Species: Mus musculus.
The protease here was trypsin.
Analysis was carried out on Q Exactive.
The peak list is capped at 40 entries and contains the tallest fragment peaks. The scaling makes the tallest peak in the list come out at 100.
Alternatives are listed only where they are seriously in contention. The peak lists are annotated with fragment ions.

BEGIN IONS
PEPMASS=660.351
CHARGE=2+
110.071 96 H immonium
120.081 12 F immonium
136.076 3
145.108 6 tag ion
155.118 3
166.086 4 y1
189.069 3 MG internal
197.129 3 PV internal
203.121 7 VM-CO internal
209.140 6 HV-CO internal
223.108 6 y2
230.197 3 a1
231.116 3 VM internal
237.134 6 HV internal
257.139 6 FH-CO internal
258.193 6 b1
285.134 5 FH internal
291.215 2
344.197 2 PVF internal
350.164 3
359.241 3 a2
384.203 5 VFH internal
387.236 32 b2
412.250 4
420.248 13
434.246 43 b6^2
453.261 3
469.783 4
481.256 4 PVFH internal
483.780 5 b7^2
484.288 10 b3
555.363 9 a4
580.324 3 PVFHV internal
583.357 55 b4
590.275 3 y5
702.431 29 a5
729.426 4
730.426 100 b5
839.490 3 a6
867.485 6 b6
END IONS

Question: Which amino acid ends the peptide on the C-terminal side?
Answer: That is phenylalanine (F).

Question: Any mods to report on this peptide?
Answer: Modified: yes (an iTRAQ 4-plex tag on the N-terminus).

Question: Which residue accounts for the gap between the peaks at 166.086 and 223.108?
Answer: The gap equals 57.022 and corresponds to glycine (G), which has a residue mass of 57.021.

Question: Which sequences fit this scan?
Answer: (itraq4)-IEPVFHVMGF (0.99)

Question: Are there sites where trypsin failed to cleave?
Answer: None were missed.